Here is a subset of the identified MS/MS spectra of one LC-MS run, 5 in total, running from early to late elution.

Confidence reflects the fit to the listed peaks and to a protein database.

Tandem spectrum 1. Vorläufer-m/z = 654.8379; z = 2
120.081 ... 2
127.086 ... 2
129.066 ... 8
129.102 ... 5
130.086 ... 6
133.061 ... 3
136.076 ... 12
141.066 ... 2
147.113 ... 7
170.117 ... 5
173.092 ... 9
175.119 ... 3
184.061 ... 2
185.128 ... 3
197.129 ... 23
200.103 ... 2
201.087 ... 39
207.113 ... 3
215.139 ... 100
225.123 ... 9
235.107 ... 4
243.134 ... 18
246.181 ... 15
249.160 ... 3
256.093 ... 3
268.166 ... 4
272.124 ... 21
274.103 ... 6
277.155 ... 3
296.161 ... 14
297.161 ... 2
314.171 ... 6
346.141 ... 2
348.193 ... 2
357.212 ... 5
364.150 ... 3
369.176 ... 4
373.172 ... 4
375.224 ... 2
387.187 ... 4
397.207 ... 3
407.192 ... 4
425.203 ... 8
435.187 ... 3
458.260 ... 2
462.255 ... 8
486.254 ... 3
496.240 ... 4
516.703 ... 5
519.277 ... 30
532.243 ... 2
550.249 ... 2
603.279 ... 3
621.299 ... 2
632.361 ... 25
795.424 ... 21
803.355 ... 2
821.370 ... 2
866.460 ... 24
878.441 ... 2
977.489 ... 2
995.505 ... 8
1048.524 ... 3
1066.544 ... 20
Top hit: EIAEAYLGSEVK
Conf.: 0.99
Annotation:
120.081 ... 2 (unassigned)
127.086 ... 2 (unassigned)
129.066 ... 8 (unassigned)
129.102 ... 5 (y1-H2O)
130.086 ... 6 (y1-NH3)
133.061 ... 3 (unassigned)
136.076 ... 12 (Y immonium)
141.066 ... 2 (unassigned)
147.113 ... 7 (y1)
170.117 ... 5 (unassigned)
173.092 ... 9 (int AE-CO)
175.119 ... 3 (unassigned)
184.061 ... 2 (unassigned)
185.128 ... 3 (int IA)
197.129 ... 23 (unassigned)
200.103 ... 2 (unassigned)
201.087 ... 39 (int AE)
207.113 ... 3 (int AY-CO)
215.139 ... 100 (a2)
225.123 ... 9 (b2-H2O)
235.107 ... 4 (int AY)
243.134 ... 18 (b2)
246.181 ... 15 (y2)
249.160 ... 3 (int YL-CO)
256.093 ... 3 (int GSE-H2O)
268.166 ... 4 (unassigned)
272.124 ... 21 (int AEA)
274.103 ... 6 (int GSE)
277.155 ... 3 (int YL)
296.161 ... 14 (b3-H2O)
297.161 ... 2 (unassigned)
314.171 ... 6 (b3)
346.141 ... 2 (int EAY-H2O)
348.193 ... 2 (int AYL)
357.212 ... 5 (y3-H2O)
364.150 ... 3 (int EAY)
369.176 ... 4 (unassigned)
373.172 ... 4 (int GSEV)
375.224 ... 2 (y3)
387.187 ... 4 (int LGSE)
397.207 ... 3 (unassigned)
407.192 ... 4 (unassigned)
425.203 ... 8 (b4-H2O)
435.187 ... 3 (int AEAY)
458.260 ... 2 (unassigned)
462.255 ... 8 (y4)
486.254 ... 3 (unassigned)
496.240 ... 4 (b5-H2O)
516.703 ... 5 (unassigned)
519.277 ... 30 (y5)
532.243 ... 2 (unassigned)
550.249 ... 2 (unassigned)
603.279 ... 3 (unassigned)
621.299 ... 2 (unassigned)
632.361 ... 25 (y6)
795.424 ... 21 (y7)
803.355 ... 2 (unassigned)
821.370 ... 2 (unassigned)
866.460 ... 24 (y8)
878.441 ... 2 (unassigned)
977.489 ... 2 (y9-H2O)
995.505 ... 8 (y9)
1048.524 ... 3 (y10-H2O)
1066.544 ... 20 (y10)

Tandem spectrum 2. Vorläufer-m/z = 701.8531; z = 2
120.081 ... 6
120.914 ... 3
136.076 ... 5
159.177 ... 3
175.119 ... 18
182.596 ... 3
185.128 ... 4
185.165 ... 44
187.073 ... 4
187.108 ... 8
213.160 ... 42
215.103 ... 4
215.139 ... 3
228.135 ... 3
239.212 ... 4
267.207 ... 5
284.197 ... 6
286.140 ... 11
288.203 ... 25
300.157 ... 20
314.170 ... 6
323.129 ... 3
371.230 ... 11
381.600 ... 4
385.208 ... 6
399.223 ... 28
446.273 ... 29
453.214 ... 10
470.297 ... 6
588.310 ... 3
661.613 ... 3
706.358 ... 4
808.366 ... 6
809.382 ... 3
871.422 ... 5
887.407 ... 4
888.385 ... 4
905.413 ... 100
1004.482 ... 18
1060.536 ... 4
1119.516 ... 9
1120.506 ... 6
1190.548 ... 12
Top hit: VLADVPCSGDGTLR
Conf.: 0.90
Annotation:
120.081 ... 6 (unassigned)
120.914 ... 3 (unassigned)
136.076 ... 5 (unassigned)
159.177 ... 3 (unassigned)
175.119 ... 18 (y1)
182.596 ... 3 (unassigned)
185.128 ... 4 (int LA)
185.165 ... 44 (a2)
187.073 ... 4 (int AD)
187.108 ... 8 (int DV-CO)
213.160 ... 42 (b2)
215.103 ... 4 (int DV)
215.139 ... 3 (int TL)
228.135 ... 3 (unassigned)
239.212 ... 4 (unassigned)
267.207 ... 5 (unassigned)
284.197 ... 6 (b3)
286.140 ... 11 (int ADV)
288.203 ... 25 (y2)
300.157 ... 20 (int LAD)
314.170 ... 6 (unassigned)
323.129 ... 3 (unassigned)
371.230 ... 11 (a4)
381.600 ... 4 (unassigned)
385.208 ... 6 (unassigned)
399.223 ... 28 (b4)
446.273 ... 29 (y4)
453.214 ... 10 (y9^2)
470.297 ... 6 (unassigned)
588.310 ... 3 (unassigned)
661.613 ... 3 (unassigned)
706.358 ... 4 (unassigned)
808.366 ... 6 (y8)
809.382 ... 3 (unassigned)
871.422 ... 5 (unassigned)
887.407 ... 4 (y9-H2O)
888.385 ... 4 (y9-NH3)
905.413 ... 100 (y9)
1004.482 ... 18 (y10)
1060.536 ... 4 (unassigned)
1119.516 ... 9 (y11)
1120.506 ... 6 (unassigned)
1190.548 ... 12 (y12)

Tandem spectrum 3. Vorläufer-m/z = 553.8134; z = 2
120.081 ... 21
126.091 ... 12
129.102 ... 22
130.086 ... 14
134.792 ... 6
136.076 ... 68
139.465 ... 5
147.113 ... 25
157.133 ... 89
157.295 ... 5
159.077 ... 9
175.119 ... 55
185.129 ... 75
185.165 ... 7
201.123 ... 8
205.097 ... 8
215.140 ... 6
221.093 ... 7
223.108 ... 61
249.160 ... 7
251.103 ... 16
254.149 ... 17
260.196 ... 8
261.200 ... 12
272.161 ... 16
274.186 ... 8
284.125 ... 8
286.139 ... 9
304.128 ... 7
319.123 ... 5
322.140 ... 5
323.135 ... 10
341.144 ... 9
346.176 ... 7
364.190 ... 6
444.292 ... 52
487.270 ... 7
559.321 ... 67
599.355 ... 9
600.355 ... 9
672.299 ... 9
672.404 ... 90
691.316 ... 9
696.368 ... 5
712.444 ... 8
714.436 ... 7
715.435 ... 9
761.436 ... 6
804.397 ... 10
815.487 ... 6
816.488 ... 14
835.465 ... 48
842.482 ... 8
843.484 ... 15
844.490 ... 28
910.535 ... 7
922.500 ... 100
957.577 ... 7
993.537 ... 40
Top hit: LASYLDK[Acetyl]VR
Conf.: 0.99
Annotation:
120.081 ... 21 (unassigned)
126.091 ... 12 (K(ac)-NH3 immonium)
129.102 ... 22 (unassigned)
130.086 ... 14 (unassigned)
134.792 ... 6 (unassigned)
136.076 ... 68 (Y immonium)
139.465 ... 5 (unassigned)
147.113 ... 25 (unassigned)
157.133 ... 89 (a2)
157.295 ... 5 (unassigned)
159.077 ... 9 (int AS)
175.119 ... 55 (y1)
185.129 ... 75 (b2)
185.165 ... 7 (unassigned)
201.123 ... 8 (unassigned)
205.097 ... 8 (unassigned)
215.140 ... 6 (unassigned)
221.093 ... 7 (unassigned)
223.108 ... 61 (int SY-CO)
249.160 ... 7 (unassigned)
251.103 ... 16 (int SY)
254.149 ... 17 (b3-H2O)
260.196 ... 8 (unassigned)
261.200 ... 12 (unassigned)
272.161 ... 16 (b3)
274.186 ... 8 (y2)
284.125 ... 8 (unassigned)
286.139 ... 9 (int DK[Acetyl])
304.128 ... 7 (int ASY-H2O)
319.123 ... 5 (unassigned)
322.140 ... 5 (int ASY)
323.135 ... 10 (unassigned)
341.144 ... 9 (unassigned)
346.176 ... 7 (int SYL-H2O)
364.190 ... 6 (int SYL)
444.292 ... 52 (y3)
487.270 ... 7 (unassigned)
559.321 ... 67 (y4)
599.355 ... 9 (unassigned)
600.355 ... 9 (unassigned)
672.299 ... 9 (unassigned)
672.404 ... 90 (y5)
691.316 ... 9 (unassigned)
696.368 ... 5 (unassigned)
712.444 ... 8 (unassigned)
714.436 ... 7 (unassigned)
715.435 ... 9 (unassigned)
761.436 ... 6 (unassigned)
804.397 ... 10 (unassigned)
815.487 ... 6 (unassigned)
816.488 ... 14 (unassigned)
835.465 ... 48 (y6)
842.482 ... 8 (unassigned)
843.484 ... 15 (unassigned)
844.490 ... 28 (unassigned)
910.535 ... 7 (unassigned)
922.500 ... 100 (y7)
957.577 ... 7 (unassigned)
993.537 ... 40 (y8)

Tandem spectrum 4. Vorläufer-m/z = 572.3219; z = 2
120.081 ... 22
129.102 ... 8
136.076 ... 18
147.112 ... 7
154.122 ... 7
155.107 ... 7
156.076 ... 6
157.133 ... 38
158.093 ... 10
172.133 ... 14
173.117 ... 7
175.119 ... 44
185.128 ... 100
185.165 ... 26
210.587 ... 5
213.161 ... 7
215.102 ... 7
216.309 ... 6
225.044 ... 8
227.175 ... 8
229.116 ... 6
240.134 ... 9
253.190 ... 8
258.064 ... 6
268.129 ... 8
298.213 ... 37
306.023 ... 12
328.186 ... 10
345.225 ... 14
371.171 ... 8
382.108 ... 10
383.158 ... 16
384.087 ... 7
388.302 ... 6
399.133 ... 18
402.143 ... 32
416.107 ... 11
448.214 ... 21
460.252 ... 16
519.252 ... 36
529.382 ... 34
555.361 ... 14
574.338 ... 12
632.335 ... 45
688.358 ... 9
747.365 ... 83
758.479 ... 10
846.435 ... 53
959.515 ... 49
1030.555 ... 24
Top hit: IALVDLAGSER
Conf.: 0.99
Annotation:
120.081 ... 22 (unassigned)
129.102 ... 8 (unassigned)
136.076 ... 18 (unassigned)
147.112 ... 7 (unassigned)
154.122 ... 7 (unassigned)
155.107 ... 7 (unassigned)
156.076 ... 6 (unassigned)
157.133 ... 38 (a2)
158.093 ... 10 (y1-NH3)
172.133 ... 14 (unassigned)
173.117 ... 7 (unassigned)
175.119 ... 44 (y1)
185.128 ... 100 (b2)
185.165 ... 26 (int LV-CO)
210.587 ... 5 (unassigned)
213.161 ... 7 (int LV)
215.102 ... 7 (int VD)
216.309 ... 6 (unassigned)
225.044 ... 8 (unassigned)
227.175 ... 8 (unassigned)
229.116 ... 6 (int DL)
240.134 ... 9 (unassigned)
253.190 ... 8 (unassigned)
258.064 ... 6 (unassigned)
268.129 ... 8 (unassigned)
298.213 ... 37 (b3)
306.023 ... 12 (unassigned)
328.186 ... 10 (int LVD)
345.225 ... 14 (unassigned)
371.171 ... 8 (unassigned)
382.108 ... 10 (unassigned)
383.158 ... 16 (unassigned)
384.087 ... 7 (unassigned)
388.302 ... 6 (unassigned)
399.133 ... 18 (unassigned)
402.143 ... 32 (unassigned)
416.107 ... 11 (unassigned)
448.214 ... 21 (y4)
460.252 ... 16 (unassigned)
519.252 ... 36 (y5)
529.382 ... 34 (unassigned)
555.361 ... 14 (unassigned)
574.338 ... 12 (unassigned)
632.335 ... 45 (y6)
688.358 ... 9 (unassigned)
747.365 ... 83 (y7)
758.479 ... 10 (unassigned)
846.435 ... 53 (y8)
959.515 ... 49 (y9)
1030.555 ... 24 (y10)

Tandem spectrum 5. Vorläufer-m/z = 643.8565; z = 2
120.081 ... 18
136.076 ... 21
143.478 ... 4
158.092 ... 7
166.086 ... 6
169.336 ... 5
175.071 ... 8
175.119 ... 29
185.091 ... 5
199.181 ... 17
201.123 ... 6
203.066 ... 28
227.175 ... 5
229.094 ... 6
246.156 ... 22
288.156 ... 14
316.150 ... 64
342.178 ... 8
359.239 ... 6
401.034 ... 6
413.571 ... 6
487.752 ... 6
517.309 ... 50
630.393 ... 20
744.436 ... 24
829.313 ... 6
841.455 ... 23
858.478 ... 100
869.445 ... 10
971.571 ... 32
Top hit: SDLINNLGTIAR
Conf.: 0.99
Annotation:
120.081 ... 18 (unassigned)
136.076 ... 21 (unassigned)
143.478 ... 4 (unassigned)
158.092 ... 7 (y1-NH3)
166.086 ... 6 (unassigned)
169.336 ... 5 (unassigned)
175.071 ... 8 (a2)
175.119 ... 29 (y1)
185.091 ... 5 (unassigned)
199.181 ... 17 (int LI-CO)
201.123 ... 6 (unassigned)
203.066 ... 28 (b2)
227.175 ... 5 (int LI)
229.094 ... 6 (int NN)
246.156 ... 22 (y2)
288.156 ... 14 (a3)
316.150 ... 64 (b3)
342.178 ... 8 (int INN)
359.239 ... 6 (y3)
401.034 ... 6 (unassigned)
413.571 ... 6 (unassigned)
487.752 ... 6 (unassigned)
517.309 ... 50 (y5)
630.393 ... 20 (y6)
744.436 ... 24 (y7)
829.313 ... 6 (unassigned)
841.455 ... 23 (y8-NH3)
858.478 ... 100 (y8)
869.445 ... 10 (unassigned)
971.571 ... 32 (y9)

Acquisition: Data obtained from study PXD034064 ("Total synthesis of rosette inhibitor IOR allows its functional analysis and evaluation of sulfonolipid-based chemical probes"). The proteins underwent trypsin digestion.